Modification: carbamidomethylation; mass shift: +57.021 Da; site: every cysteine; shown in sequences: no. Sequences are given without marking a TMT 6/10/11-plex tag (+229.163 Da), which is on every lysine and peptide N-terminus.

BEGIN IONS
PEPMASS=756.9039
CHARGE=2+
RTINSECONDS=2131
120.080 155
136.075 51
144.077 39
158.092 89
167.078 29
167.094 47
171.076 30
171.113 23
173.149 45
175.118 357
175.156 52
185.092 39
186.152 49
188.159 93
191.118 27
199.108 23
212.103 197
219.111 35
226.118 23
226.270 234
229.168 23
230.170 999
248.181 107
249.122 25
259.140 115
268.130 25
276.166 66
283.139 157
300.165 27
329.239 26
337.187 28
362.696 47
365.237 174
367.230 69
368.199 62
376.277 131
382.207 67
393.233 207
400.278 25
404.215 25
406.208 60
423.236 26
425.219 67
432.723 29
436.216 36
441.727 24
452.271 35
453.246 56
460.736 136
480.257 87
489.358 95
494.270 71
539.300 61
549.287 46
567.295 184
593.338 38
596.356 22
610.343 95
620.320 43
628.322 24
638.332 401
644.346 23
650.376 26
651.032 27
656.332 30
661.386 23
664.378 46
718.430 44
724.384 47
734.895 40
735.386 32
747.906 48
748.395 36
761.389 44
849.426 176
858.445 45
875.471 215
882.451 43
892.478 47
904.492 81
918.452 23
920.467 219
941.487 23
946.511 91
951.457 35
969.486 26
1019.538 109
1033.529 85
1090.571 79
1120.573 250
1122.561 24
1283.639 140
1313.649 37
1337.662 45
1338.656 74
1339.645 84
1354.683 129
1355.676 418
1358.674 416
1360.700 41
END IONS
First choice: YSSAPNAVAFTR
How sure: near certain, 99%
Competing matches: none close
Mods: only the fixed ones | Elemental formula: C65[13C]4H106N17[15N]O20 | Theoretical neutral mass: 1511.7935 Da | Precursor error: -0.2 ppm | Share of listed intensity explained: 57% | Cleavages seen: 10 of 11 | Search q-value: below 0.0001 | Source protein: Ras-specific guanine nucleotide-releasing factor RalGPS2 (RALGPS2, Q86X27) | Position in protein: 84-95 | Species: Homo sapiens | Stretches of unproven order: none
Identified fragments: 120.08 immonium F | 136.08 immonium Y | 158.09 y1-NH3+ | 171.11 internal AV | 175.12 y1+ | 191.12 internal AF-CO | 212.10 internal PN | 219.11 internal AF | 230.17 cleaved tag | 249.12 internal FT | 259.14 y2-NH3+ | 276.17 y2+ | 283.14 internal APN | 365.24 a1+ | 382.21 internal PNAV | 393.23 b1+ | 406.21 y3-NH3+ | 423.24 y3+ | 452.27 a2+ | 453.25 internal PNAVA | 494.27 y4+ | 539.30 a3+ | 549.29 b3-H2O+ | 567.30 b3+ | 593.34 y5+ | 610.34 a4+ | 620.32 b4-H2O+ | 638.33 b4+ | 664.38 y6+ | 735.39 b5+ | 748.40 precursor-NH3++ | 761.39 y7-NH3+ | 849.43 b6+ | 858.45 y8-NH3+ | 875.47 y8+ | 920.47 b7+ | 946.51 y9+ | 1019.54 b8+ | 1090.57 b9+ | 1120.57 y11+

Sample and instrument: Species sampled: Homo sapiens. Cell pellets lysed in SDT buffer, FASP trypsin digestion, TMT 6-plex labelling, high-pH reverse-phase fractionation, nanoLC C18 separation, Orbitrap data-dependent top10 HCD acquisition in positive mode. Cleavage enzyme: trypsin. Instrument: Orbitrap Fusion (fragmentation by HCD).